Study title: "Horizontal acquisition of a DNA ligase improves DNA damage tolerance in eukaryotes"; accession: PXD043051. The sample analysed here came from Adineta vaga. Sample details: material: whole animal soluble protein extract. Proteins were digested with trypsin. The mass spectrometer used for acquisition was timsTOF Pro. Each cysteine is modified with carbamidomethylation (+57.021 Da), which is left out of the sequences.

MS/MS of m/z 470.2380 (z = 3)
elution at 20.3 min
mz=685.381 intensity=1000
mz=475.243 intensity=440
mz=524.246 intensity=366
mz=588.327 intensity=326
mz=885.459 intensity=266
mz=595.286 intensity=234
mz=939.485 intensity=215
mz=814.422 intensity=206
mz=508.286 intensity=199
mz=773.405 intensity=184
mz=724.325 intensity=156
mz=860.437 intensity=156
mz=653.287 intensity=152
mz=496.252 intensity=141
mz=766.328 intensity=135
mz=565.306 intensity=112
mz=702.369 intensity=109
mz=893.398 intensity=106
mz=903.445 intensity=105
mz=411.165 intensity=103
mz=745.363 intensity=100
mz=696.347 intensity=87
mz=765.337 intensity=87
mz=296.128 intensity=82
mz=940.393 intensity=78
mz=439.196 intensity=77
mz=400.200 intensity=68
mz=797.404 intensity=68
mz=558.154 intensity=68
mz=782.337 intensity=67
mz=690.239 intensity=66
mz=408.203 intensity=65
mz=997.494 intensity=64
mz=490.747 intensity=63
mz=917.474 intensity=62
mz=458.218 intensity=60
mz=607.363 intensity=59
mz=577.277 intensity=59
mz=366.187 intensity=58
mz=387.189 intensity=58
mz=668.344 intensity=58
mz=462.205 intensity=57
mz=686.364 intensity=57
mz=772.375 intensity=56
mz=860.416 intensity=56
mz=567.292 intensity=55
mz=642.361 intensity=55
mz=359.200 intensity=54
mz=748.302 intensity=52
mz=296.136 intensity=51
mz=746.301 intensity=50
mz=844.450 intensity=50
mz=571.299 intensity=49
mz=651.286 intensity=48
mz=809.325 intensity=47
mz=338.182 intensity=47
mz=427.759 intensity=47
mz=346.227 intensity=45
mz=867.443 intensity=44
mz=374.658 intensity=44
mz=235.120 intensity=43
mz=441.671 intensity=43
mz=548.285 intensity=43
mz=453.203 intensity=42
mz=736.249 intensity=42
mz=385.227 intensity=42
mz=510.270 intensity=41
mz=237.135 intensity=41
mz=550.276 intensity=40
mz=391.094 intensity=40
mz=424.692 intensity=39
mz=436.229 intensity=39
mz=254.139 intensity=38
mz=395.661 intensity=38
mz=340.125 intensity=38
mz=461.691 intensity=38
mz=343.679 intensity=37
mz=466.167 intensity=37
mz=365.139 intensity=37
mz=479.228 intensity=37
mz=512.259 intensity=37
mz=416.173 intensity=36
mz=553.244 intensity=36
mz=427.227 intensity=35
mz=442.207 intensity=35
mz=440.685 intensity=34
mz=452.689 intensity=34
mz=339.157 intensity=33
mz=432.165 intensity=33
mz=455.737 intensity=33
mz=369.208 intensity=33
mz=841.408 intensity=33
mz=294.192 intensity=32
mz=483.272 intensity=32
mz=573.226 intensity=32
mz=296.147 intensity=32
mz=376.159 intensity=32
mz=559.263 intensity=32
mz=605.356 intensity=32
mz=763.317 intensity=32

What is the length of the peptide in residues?
Residues: 12.

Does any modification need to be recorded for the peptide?
None.

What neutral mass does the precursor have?
The m/z less the proton mass (1.00728), all multiplied by 3, is 1407.692 Da.

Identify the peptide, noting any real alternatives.
AHSDIAEPLHYR
Assignment confidence: 99%

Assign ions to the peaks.
m/z 338.182: y2
m/z 475.243: y3
m/z 588.327: y4
m/z 685.381: y5
m/z 814.422: y6
m/z 885.459: y7
m/z 296.136: b3
m/z 411.165: b4
m/z 524.246: b5
m/z 595.286: b6
m/z 724.325: b7
m/z 458.218: y3-NH3
m/z 571.299: y4-NH3
m/z 797.404: y6-NH3
m/z 867.443: y7-H2O
m/z 548.285: y9-H2O^2
m/z 577.277: b6-H2O
m/z 496.252: a5
m/z 567.292: a6
m/z 340.125: internal HSD
m/z 387.189: internal SDIA

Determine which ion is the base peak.
m/z 685.381: y5, the last 5 residues (PLHYR), charge 1+.